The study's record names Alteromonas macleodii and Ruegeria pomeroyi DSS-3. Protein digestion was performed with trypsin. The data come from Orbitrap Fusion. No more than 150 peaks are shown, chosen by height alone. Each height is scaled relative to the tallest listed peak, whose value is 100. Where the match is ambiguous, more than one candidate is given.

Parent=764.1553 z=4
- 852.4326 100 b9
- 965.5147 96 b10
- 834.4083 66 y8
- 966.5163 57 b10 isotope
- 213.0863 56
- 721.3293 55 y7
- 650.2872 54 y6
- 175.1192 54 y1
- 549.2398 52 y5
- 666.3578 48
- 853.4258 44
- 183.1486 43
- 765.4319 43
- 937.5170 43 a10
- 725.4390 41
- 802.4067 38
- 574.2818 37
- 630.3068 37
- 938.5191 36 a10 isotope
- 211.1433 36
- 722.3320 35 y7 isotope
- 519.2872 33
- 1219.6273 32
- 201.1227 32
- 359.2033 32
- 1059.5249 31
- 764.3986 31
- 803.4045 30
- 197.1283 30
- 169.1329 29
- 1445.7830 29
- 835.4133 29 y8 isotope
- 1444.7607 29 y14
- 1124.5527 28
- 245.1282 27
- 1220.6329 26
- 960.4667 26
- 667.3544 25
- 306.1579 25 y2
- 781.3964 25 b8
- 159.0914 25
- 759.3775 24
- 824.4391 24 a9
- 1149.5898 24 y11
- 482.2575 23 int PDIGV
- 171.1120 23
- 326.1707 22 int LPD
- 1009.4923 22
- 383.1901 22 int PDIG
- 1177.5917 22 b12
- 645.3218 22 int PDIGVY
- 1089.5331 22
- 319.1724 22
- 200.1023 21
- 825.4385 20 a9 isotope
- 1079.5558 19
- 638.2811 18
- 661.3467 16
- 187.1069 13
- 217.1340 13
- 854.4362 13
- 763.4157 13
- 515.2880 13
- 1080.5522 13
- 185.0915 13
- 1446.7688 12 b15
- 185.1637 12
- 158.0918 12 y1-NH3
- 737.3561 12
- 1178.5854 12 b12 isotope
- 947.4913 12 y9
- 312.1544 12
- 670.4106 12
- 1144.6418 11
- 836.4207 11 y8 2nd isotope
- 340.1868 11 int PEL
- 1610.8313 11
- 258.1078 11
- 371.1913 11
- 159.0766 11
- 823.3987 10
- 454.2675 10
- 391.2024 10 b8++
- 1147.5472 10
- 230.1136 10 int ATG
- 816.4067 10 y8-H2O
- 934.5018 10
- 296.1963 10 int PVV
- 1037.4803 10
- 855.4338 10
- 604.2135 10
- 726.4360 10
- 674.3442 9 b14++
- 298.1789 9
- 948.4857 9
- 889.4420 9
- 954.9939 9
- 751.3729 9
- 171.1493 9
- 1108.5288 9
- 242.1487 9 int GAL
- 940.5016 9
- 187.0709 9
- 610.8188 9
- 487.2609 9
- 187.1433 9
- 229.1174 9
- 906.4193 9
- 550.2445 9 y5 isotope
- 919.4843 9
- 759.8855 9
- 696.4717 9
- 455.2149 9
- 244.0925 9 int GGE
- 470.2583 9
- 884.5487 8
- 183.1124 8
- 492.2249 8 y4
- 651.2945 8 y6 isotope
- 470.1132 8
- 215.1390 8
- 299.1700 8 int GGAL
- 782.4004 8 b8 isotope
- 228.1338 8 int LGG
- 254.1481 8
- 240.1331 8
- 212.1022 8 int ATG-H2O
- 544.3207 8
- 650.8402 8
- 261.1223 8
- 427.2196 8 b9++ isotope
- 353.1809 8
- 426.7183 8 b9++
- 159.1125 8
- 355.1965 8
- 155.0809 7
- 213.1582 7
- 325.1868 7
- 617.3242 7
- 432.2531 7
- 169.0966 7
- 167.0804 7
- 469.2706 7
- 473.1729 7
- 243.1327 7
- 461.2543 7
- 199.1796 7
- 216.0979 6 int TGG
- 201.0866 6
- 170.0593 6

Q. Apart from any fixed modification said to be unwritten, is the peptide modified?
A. No, none.

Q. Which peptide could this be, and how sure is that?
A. NRPELGGGALPDIGVYPVVTTLLATGGEMR
Confidence in the match: 99%
Alternative assignments: none